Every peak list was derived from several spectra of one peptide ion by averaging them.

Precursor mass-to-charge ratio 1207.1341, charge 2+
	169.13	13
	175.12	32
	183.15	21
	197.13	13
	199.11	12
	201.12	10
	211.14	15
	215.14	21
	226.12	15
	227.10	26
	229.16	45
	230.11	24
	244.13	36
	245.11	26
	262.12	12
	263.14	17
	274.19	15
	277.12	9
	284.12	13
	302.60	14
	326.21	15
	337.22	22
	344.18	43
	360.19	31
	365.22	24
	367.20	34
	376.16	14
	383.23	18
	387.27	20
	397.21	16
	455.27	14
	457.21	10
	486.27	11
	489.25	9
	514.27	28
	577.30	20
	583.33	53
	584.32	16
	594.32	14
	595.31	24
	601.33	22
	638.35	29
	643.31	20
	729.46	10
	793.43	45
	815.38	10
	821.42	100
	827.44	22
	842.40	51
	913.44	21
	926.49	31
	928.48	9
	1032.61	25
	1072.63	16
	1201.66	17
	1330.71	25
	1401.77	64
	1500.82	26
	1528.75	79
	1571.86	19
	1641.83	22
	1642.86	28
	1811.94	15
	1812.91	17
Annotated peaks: 175.12 = y1 +R; 274.19 = y2 +V; 387.27 = y3 +L; 729.46 = y6 +QTL; 1072.63 = y9 +TEL; 1201.66 = y10 +E; 1330.71 = y11 +E; 1401.77 = y12 +A; 1500.82 = y13 +V; 1571.86 = y14 +A; 1642.86 = y15 +A; 367.20 = b4; 514.27 = b5 +F; 643.31 = b6 +E; 842.40 = b8 +QA; 913.44 = b9 +A; 486.27 = a5; 344.18 = int. TEL
Candidate sequences:
  E(-18.01)ALAFEQAAVAEETELQTLLVR | 99%
Chemical formula: C107H173N27O36; Theoretical neutral mass: 2412.2537 Da; Share of listed intensity explained: 31%; Residues the ladder does not order: E1-A4, T14-L16, Q17-L19

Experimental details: The sample is from Escherichia coli. Peptide fragmentation: HCD.